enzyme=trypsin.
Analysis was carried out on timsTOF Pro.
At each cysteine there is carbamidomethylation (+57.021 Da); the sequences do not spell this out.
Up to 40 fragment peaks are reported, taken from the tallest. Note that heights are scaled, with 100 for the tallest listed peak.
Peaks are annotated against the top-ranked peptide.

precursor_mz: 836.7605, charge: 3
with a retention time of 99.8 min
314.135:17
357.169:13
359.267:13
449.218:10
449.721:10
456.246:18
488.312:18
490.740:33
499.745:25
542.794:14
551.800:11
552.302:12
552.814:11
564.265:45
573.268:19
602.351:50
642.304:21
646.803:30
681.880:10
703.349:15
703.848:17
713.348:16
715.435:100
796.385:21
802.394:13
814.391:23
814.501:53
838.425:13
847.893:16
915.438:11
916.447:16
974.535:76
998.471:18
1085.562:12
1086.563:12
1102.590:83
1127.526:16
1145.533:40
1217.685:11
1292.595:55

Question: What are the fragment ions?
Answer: 715.435 -> y6 | 974.535 -> y8 | 1292.595 -> b13 | 814.501 -> y7 | 602.351 -> y5 | 1145.533 -> b12 | 814.391 -> b9 | 796.385 -> b9-H2O | 642.304 -> b7 | 488.312 -> y4 | 456.246 -> internal-VLNE | 998.471 -> b11-H2O | 314.135 -> b3 | 713.348 -> b8 | 1127.526 -> b12-H2O | 359.267 -> y3 | 552.302 -> y9²⁺ | 1086.563 -> y9-NH3 | 1085.562 -> y9-H2O | 915.438 -> b10

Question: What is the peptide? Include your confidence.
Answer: TPDIGGTATTTQ[Deamidated]FIECVLNEIVK
Certainty: 0.95

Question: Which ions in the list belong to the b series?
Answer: b3, b7, b8, b9, b10, b12 and b13.